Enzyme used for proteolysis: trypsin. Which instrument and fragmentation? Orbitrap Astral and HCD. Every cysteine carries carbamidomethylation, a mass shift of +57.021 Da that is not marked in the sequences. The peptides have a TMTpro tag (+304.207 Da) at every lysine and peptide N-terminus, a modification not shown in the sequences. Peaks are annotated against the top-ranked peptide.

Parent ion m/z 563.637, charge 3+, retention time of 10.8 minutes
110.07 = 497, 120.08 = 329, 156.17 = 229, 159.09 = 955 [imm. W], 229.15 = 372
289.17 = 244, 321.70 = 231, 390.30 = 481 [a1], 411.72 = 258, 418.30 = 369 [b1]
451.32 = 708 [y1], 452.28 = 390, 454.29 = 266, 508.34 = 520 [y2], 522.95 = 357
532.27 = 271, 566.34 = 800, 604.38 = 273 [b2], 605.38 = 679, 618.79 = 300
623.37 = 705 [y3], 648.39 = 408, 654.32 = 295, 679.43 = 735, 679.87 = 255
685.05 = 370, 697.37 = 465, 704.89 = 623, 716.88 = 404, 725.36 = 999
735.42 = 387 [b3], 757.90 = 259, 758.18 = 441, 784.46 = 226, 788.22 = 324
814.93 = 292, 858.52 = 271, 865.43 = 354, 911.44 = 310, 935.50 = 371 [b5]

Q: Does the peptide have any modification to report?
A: None to report.

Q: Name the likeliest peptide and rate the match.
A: LWMEAMDGK
Probability correct: 99%